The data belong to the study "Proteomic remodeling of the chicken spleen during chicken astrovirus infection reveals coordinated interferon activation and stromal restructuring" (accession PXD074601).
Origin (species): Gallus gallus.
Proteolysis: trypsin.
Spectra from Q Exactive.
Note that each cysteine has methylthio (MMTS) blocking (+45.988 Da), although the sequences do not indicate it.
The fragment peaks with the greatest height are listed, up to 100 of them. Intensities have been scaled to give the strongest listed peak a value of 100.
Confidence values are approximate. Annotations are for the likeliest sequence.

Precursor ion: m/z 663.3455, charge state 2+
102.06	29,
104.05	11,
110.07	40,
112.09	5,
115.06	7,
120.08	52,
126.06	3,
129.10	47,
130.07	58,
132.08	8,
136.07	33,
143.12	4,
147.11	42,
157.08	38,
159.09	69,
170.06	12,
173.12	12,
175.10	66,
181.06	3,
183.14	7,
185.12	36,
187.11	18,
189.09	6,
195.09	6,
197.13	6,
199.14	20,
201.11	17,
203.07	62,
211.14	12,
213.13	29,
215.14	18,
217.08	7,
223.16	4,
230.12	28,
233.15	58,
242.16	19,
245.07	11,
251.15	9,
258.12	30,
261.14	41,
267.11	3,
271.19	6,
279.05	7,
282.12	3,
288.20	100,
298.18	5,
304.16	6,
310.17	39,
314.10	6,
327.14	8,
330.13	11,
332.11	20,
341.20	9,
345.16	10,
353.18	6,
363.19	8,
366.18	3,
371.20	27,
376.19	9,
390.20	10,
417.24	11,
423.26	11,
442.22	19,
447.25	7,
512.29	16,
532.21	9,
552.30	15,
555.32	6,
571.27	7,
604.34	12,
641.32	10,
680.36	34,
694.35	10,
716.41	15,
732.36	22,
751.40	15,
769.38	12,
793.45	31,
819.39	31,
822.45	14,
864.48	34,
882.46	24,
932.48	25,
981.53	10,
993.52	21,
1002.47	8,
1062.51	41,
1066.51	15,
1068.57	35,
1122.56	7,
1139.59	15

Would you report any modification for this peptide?
Negative.

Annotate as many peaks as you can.
m/z 147.11: y1
m/z 512.29: y4
m/z 641.32: y5
m/z 769.38: y6
m/z 882.46: y7
m/z 981.53: y8
m/z 1068.57: y9
m/z 1139.59: y10
m/z 345.16: b3
m/z 376.19: y6-H2O^2+
m/z 1122.56: y10-NH3
m/z 327.14: b3-H2O
m/z 102.06: E immonium
m/z 110.07: H immonium
m/z 159.09: W immonium

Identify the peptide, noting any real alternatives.
WASVLQEHIDK
Posterior probability: 0.99

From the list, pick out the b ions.
b3.